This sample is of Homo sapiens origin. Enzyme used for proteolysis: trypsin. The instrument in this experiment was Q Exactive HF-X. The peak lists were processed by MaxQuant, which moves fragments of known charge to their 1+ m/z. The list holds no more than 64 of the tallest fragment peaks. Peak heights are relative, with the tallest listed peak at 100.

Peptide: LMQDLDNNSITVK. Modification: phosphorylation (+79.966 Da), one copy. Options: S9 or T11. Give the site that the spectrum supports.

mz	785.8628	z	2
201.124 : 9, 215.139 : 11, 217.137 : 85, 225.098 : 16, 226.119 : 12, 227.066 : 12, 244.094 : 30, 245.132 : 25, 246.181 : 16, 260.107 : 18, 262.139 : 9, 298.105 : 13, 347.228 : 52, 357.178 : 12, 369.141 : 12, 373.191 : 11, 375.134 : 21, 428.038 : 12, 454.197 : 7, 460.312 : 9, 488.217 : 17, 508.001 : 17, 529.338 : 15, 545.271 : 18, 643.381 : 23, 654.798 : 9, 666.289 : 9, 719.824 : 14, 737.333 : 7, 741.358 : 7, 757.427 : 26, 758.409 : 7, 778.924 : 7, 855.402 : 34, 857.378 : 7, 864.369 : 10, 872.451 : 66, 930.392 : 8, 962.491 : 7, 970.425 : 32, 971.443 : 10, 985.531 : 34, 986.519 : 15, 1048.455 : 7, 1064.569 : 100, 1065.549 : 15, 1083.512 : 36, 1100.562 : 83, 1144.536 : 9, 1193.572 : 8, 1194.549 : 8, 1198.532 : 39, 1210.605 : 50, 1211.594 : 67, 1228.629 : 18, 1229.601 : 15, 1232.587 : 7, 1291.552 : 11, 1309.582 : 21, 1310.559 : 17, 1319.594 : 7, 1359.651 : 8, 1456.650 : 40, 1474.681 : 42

Modification at S9 explains y3 at 347.228 and y4 at 460.312; modification at T11 does not. The position is S9, as in LMQDLDNNS(ph)ITVK.

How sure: 98%
Annotated peaks: 246.181 (y2) | 347.228 (y3) | 460.312 (y4) | 741.358 (y6) | 855.402 (y7) | 970.425 (y8) | 1083.512 (y9) | 1198.532 (y10) | 245.132 (b2) | 373.191 (b3) | 488.217 (b4) | 529.338 (y5-H3PO4) | 643.381 (y6-H3PO4) | 757.427 (y7-H3PO4) | 872.451 (y8-H3PO4) | 985.531 (y9-H3PO4) | 1100.562 (y10-H3PO4) | 1228.629 (y11-H3PO4) | 1309.582 (y11-NH3) | 654.798 (y11-H2O++) | 1359.651 (y12-H3PO4) | 217.137 (a2) | 201.124 (int. TV) | 215.139 (int. IT) | 244.094 (int. QD) | 260.107 (int. MQ) | 357.178 (int. QDL) | 375.134 (int. MQD)